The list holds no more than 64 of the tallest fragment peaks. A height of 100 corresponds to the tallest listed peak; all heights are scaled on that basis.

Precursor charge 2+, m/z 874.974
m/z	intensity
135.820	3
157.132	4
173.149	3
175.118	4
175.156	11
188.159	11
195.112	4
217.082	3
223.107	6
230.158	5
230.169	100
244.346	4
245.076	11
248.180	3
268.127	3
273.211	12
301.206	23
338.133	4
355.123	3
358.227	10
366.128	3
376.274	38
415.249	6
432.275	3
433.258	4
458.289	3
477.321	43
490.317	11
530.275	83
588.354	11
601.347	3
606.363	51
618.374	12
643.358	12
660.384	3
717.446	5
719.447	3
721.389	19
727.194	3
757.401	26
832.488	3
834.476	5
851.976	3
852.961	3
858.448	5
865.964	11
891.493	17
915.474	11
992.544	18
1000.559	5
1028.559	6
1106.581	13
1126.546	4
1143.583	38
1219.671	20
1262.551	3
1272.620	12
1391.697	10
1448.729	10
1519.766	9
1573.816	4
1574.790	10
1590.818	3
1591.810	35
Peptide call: (+229.16)-AGGDLNTGLDETK(+229.16) (high, 99%)
Modified residues: a TMT 6/10/11-plex tag on the N-terminus and a TMT 6/10/11-plex tag on K13; Elemental formula: C68[13C]8H127N17[15N]2O27; Calculated mass: 1747.9358 Da; Matched intensity: 75%; Backbone bonds with an ion: 12 of 12; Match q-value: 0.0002; Neutral mass: 1747.933 Da
Fragment matches:
135.820	3	unassigned
157.132	4	unassigned
173.149	3	unassigned
175.118	4	unassigned
175.156	11	unassigned
188.159	11	unassigned
195.112	4	unassigned
217.082	3	int(DE-CO)
223.107	6	unassigned
230.158	5	unassigned
230.169	100	tag ion
244.346	4	unassigned
245.076	11	int(DE)
248.180	3	unassigned
268.127	3	unassigned
273.211	12	a1
301.206	23	b1
338.133	4	unassigned
355.123	3	unassigned
358.227	10	b2
366.128	3	unassigned
376.274	38	y1
415.249	6	b3
432.275	3	unassigned
433.258	4	unassigned
458.289	3	unassigned
477.321	43	y2
490.317	11	unassigned
530.275	83	b4
588.354	11	y3-H2O
601.347	3	unassigned
606.363	51	y3
618.374	12	unassigned
643.358	12	b5
660.384	3	unassigned
717.446	5	unassigned
719.447	3	unassigned
721.389	19	y4
727.194	3	unassigned
757.401	26	b6
832.488	3	unassigned
834.476	5	y5
851.976	3	unassigned
852.961	3	unassigned
858.448	5	b7
865.964	11	prec-H2O++
891.493	17	y6
915.474	11	b8
992.544	18	y7
1000.559	5	a9
1028.559	6	b9
1106.581	13	y8
1126.546	4	b10-NH3
1143.583	38	b10
1219.671	20	y9
1262.551	3	unassigned
1272.620	12	b11
1391.697	10	unassigned
1448.729	10	y12
1519.766	9	unassigned
1573.816	4	unassigned
1574.790	10	unassigned
1590.818	3	unassigned
1591.810	35	unassigned

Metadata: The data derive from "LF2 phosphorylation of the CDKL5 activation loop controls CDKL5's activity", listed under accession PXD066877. The sample comes from Chlamydomonas reinhardtii. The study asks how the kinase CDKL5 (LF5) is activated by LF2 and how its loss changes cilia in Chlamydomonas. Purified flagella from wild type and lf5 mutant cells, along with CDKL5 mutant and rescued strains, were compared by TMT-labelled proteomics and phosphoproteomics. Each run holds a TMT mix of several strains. Sample conditions: method: TMT 6-plex, Q Exactive Plus. Proteolysis: trypsin. Tandem mass spectra were obtained by HCD.